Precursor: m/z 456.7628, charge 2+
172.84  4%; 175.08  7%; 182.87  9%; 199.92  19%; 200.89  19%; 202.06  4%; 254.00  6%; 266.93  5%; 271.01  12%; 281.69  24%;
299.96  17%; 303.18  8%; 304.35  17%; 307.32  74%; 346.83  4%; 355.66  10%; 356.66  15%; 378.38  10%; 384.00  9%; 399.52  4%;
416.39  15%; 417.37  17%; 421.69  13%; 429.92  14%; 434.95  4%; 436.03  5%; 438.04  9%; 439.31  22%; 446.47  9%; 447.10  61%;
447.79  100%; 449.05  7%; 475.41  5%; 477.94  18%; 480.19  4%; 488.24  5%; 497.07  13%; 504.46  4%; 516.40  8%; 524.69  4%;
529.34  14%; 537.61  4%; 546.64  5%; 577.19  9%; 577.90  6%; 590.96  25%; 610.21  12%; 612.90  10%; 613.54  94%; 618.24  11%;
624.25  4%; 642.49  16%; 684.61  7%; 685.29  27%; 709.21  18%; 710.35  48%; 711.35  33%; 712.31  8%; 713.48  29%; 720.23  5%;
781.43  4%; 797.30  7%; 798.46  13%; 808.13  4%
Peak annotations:
m/z 175.08: y1
m/z 304.35: y2
m/z 417.37: y3
m/z 516.40: y4
m/z 613.54: y5
m/z 307.32: y5++
m/z 447.79: precursor-H2O++
Sequences that fit:
  EAVPVLER [confident]
Elemental formula: C40H69N11O13 | Precursor mass error: +3.7 ppm | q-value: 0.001 | Protein match: Tetratricopeptide TPR_2 repeat protein (Amuc_0544, B2UP12) | Location: 477-484 | Precursor neutral mass: 911.511 Da

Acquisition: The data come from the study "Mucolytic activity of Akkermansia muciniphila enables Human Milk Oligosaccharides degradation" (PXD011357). Organism of origin: Akkermansia muciniphila ATCC BAA-835. Sample conditions: strain: Muc T (ATCC BAA-835); material: cells; genotype: wild type; medium: basal medium with 0.5% purified mucin; time: 15 h. Peptides were produced with trypsin as the protease. The fragmentation method was CID, and the measurements were made on LTQ Orbitrap. MS2 resolution: low (0.5 m/z tolerance).